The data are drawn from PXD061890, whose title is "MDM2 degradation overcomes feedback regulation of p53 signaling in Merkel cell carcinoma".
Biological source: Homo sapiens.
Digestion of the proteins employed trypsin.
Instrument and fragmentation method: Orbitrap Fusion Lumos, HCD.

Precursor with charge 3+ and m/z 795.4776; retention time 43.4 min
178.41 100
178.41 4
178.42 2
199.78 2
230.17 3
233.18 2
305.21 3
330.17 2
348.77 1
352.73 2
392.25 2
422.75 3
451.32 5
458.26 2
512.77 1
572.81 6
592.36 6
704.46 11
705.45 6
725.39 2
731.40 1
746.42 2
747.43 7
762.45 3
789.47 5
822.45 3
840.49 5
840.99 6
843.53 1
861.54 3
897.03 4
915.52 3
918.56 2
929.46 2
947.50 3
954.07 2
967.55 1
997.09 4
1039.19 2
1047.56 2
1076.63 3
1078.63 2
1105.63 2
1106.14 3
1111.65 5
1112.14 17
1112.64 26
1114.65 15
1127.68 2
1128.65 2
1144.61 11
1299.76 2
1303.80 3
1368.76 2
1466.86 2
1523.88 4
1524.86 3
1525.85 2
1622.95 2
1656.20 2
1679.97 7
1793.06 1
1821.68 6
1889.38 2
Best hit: (tmtpro)-SSLIGVGYTQTLRPGVK(tmtpro)
ID confidence: 99%
Modifications: a TMTpro tag on the N-terminus and a TMTpro tag on K17; Chemical formula: C95[13C]14H184N24[15N]4O30; Precursor error: +1.1 ppm; Explained intensity: 25%; Backbone bonds with an ion: 10 of 16; Protein: Non-selective voltage-gated ion channel VDAC2 (VDAC2, P45880); Protein positions: 251-267; Order not shown by the fragments: S2-L3, T9-L12, P14-V16
What each peak is: y1 451.32, y4 704.46, y4²⁺ 352.73, y9 1303.80, y10 1466.86, y11 1523.88, y12 1622.95, y13 1679.97, y13²⁺ 840.49, y14 1793.06, y14²⁺ 897.03, y16²⁺ 997.09, b1 392.25, b3 592.36, b4 705.45, b6 861.54, b7 918.56, b12 1524.86, b13²⁺ 840.99, b16²⁺ 967.55, b6-H2O 843.53, p-H2O³⁺ 789.47, whole tag 305.21